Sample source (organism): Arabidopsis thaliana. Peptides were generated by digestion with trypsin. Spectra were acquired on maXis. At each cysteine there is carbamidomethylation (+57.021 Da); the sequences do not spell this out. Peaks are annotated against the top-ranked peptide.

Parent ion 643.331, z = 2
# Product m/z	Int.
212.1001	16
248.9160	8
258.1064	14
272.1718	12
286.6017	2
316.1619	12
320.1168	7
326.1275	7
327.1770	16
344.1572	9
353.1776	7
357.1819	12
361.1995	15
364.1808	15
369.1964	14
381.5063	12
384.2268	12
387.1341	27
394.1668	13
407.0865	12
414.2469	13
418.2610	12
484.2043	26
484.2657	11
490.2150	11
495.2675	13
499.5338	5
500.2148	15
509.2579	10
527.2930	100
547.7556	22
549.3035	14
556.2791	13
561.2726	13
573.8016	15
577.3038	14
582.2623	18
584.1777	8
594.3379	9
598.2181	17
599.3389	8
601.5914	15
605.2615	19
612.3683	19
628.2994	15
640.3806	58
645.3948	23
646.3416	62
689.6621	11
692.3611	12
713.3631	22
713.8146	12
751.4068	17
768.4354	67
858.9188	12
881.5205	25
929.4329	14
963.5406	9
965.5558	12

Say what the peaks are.
272.1718 [y2 +PR], 527.2930 [y5 +PTG], 640.3806 [y6 +L], 768.4354 [y7 +Q], 881.5205 [y8 +L], 258.1064 [b2 +EQ], 751.4068 [y7-NH3], 387.1341 [b3-H2O], 500.2148 [b4-H2O]

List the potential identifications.
EQM(ox)LQLPTGPR, confident

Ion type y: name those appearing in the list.
y2, y5, y6, y7 and y8.